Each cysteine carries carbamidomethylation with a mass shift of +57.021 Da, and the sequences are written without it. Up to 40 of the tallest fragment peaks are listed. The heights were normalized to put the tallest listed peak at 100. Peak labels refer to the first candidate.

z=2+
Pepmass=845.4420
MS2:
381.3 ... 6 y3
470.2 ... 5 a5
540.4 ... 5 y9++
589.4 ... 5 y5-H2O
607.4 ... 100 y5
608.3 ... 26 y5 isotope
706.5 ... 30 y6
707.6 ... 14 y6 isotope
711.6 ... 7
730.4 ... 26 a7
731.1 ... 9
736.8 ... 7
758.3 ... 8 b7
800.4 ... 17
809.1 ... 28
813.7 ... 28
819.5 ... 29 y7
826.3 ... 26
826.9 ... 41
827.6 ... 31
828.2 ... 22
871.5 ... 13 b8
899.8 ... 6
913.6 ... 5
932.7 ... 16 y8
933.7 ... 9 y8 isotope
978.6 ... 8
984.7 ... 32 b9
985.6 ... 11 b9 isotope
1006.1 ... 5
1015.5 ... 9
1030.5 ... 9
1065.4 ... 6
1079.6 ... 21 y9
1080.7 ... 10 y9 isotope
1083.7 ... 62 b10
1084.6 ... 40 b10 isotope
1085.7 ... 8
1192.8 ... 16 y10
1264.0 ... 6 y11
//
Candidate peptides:
* APEEALM[Oxidation]ILVPEAYK | 99%
Modifications: oxidation on M7; Chemical formula: C77H124N16O24S; Calculated mass: 1688.8695 Da; Precursor mass error: -0.0 ppm; Share of listed intensity explained: 64%; Cleavages seen: 8 of 14; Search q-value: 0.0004

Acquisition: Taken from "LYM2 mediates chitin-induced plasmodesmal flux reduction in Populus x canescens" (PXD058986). The sample material stems from Populus tremula x Populus alba. The study asks whether poplar LYM2 paralogs and PcLYM2-2 splice variants are made as proteins and bind chitin. Leaf protein extracts of soil-grown grey poplar were enriched on chitin magnetic beads, and the pull-downs were separated by SDS-PAGE, digested in-gel and analysed by LC-MS/MS; there is no control group. Digestion was done with trypsin. Run on LTQ Orbitrap Velos. The fragment scans are low resolution (about ±0.5 m/z).